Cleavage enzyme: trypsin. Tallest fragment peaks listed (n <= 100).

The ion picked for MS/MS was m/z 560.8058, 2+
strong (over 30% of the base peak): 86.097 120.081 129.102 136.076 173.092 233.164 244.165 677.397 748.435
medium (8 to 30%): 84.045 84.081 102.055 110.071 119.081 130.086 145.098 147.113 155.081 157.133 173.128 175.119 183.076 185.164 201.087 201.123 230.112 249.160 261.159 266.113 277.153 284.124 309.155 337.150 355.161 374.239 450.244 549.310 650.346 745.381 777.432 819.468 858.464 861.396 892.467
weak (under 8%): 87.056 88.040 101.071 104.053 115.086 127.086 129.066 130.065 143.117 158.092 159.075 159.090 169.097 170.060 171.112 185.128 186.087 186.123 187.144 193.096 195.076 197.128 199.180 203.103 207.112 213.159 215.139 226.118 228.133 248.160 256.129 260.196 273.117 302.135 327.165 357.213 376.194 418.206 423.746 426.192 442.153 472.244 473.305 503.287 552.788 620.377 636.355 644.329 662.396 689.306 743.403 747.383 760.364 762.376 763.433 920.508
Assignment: EATAAGFVNLK 0.99
Formula: C50H81N13O16
Precursor error: +4.1 ppm
Share of listed intensity explained: 51%
Backbone bonds with an ion: 9 of 10
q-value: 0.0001
Order not fixed by the main ion series: E1-A2
Explained peaks:
* 147.113 = y_1
* 260.196 = y_2
* 374.239 = y_3
* 473.305 = y_4
* 620.377 = y_5
* 677.397 = y_6
* 748.435 = y_7
* 819.468 = y_8
* 920.508 = y_9
* 201.087 = b_2
* 302.135 = b_3
* 861.396 = b_9
* 129.102 = y_1-18
* 130.086 = y_1-17
* 357.213 = y_3-17
* 183.076 = b_2-18
* 284.124 = b_3-18
* 355.161 = b_4-18
* 426.192 = b_5-18
* 102.055 = a_1
* 173.092 = a_2
* 101.071 = internal-AG-28
* 129.066 = internal-AG
* 228.133 = internal-NL
* 418.206 = internal-GFVN
* 84.045 = immonium E-18
* 84.081 = immonium K-17
* 86.097 = immonium L/I
* 87.056 = immonium N
* 120.081 = immonium F